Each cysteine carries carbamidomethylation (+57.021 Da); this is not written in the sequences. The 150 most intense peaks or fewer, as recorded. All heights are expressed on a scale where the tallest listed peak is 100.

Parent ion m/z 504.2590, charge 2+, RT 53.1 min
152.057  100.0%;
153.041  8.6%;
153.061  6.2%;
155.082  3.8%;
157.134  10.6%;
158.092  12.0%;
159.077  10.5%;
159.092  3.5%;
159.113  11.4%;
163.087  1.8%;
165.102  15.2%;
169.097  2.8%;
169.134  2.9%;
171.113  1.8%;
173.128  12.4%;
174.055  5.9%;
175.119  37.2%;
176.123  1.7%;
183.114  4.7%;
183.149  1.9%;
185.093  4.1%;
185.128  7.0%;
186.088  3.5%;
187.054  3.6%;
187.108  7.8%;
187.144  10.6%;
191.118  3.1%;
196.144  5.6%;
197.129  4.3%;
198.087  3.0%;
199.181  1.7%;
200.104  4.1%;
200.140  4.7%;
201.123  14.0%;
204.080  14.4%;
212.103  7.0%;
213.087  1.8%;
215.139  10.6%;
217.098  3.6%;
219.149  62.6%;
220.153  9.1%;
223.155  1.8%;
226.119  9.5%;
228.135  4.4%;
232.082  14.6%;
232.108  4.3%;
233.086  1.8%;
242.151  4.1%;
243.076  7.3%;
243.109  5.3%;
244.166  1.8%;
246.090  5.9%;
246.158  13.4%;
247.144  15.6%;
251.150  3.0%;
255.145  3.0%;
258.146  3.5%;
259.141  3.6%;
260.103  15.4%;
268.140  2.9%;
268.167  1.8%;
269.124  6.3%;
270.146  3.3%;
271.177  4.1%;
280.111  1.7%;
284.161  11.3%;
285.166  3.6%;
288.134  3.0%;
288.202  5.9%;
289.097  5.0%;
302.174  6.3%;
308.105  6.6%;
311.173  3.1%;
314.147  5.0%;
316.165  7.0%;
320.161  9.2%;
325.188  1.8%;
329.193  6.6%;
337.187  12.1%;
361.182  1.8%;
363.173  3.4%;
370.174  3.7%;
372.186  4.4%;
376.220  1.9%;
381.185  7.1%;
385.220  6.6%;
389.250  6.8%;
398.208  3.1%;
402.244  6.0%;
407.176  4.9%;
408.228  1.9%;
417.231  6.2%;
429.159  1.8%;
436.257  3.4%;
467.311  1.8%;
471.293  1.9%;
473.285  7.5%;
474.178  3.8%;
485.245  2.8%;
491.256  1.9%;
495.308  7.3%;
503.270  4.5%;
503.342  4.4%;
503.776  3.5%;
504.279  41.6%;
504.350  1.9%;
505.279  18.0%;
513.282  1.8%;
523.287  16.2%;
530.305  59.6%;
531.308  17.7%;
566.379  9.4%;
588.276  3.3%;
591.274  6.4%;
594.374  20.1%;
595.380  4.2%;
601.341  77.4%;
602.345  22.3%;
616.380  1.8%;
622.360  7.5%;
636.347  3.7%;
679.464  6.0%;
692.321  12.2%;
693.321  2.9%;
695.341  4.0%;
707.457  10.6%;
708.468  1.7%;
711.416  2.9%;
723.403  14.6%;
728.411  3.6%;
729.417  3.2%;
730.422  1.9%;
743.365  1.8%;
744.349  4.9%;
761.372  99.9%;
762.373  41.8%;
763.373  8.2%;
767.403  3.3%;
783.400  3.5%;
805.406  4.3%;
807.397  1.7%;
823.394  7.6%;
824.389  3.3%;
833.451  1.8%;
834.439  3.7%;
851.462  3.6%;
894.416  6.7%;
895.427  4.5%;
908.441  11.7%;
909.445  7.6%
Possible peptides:
  VFCAGANIR	99%
Mods: only the fixed ones | Formula: C43H70N14O12S | Calculated mass: 1006.5018 Da | Bonds covered: 8 of 8 | From protein: Enoyl-CoA hydratase/isomerase family protein (SPO3700, Q5LM64) | Protein positions: 83-91 | Observed mass: 1006.503 Da
Ions assigned:
mz,ion
175.119,y1
288.202,y2
402.244,y3
473.285,y4
530.305,y5
601.341,y6
761.372,y7
381.185,y7++
908.441,y8
247.144,b2
407.176,b3
158.092,y1-NH3
271.177,y2-NH3
385.220,y3-NH3
513.282,y5-NH3
744.349,y7-NH3
219.149,a2
200.104,int(AGA)
243.109,int(GAN)
289.097,int(CAG)
314.147,int(AGAN)
176.123,y1 13C
220.153,a2 13C
531.308,y5 13C
602.345,y6 13C
762.373,y7 13C
763.373,y7 13C2
909.445,y8 13C
Probable co-eluting peptide: QRPIVIITSNNEK [z=3] - b2 285.166, y5 591.274, b5 594.374, y6 692.321, b6 707.457, y7 805.406

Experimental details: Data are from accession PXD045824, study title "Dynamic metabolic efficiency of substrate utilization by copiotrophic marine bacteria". Species in the dataset: Alteromonas macleodii and Ruegeria pomeroyi DSS-3. Sample details: strain: DSS-3; material: cells; medium: glucose + acetate. Enzymatic digestion was performed using trypsin. Analysis was carried out on Orbitrap Fusion.